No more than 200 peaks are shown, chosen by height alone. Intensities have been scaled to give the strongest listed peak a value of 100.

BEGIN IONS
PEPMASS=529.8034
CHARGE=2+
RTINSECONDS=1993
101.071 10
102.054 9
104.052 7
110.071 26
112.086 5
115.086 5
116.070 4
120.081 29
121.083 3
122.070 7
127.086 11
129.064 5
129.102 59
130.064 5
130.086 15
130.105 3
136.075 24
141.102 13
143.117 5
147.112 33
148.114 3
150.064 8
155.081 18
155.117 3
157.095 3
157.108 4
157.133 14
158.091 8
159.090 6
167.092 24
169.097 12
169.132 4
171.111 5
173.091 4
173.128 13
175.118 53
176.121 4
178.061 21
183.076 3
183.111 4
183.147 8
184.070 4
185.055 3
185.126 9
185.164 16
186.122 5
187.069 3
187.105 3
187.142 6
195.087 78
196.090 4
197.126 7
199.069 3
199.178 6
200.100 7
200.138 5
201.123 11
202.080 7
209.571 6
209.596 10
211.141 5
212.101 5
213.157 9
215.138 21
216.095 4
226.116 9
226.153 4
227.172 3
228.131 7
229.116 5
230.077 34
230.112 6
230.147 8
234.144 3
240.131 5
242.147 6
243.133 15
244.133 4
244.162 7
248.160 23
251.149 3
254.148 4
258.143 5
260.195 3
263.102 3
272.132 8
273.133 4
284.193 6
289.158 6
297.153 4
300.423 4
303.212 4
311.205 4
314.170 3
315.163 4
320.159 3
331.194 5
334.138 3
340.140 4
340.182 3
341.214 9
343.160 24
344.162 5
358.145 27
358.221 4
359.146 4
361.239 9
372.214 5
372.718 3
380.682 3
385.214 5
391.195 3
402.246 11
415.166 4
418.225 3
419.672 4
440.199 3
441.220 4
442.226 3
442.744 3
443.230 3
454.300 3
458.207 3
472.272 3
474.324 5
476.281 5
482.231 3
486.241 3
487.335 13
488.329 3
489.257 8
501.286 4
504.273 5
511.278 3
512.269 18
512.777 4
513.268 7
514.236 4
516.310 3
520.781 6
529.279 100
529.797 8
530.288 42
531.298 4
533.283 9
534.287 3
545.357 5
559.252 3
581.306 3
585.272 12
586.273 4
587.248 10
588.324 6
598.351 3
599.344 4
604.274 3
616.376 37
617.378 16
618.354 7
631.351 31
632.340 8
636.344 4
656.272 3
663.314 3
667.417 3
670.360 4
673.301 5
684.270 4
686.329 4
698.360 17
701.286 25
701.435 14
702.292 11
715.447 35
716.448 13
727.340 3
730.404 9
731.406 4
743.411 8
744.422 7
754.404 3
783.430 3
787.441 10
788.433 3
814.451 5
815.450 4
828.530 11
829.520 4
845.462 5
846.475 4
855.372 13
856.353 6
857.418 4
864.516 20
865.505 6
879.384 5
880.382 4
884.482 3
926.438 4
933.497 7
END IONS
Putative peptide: GHYGVALLTK
Match probability: 0.99
Could also be: -
Theoretical neutral mass: 1057.5920 Da | Mass error: +0.2 ppm | Explained intensity: 25% | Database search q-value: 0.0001 | Order taken from the database: none
Marked peaks: 195.087 b2, 129.102 y1-H2O, 147.112 y1, 358.145 b3, 110.071 Imm-H, 167.092 a2, 136.075 Imm-Y, 248.160 y2, 864.516 y8, 698.360 b7, 130.086 y1-NH3, 585.272 b6, 341.214 GVAL internal, 361.239 y3, 529.797 p++, 230.147 y2-H2O, 228.131 GVA internal, 284.193 VAL internal, 545.357 y5, 474.324 y4, 196.090 b2 isotope, 514.236 b5, 586.273 b6 isotope, 415.166 b4, 501.286 y9++, 340.140 b3-H2O, 670.360 a7, 359.146 b3 isotope, 320.159 YGV internal, 391.195 YGVA internal, 486.241 a5, 148.114 y1 isotope, 130.105 y1-H2O isotope

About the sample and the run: Digestion enzyme: trypsin. Acquired on Q Exactive HF.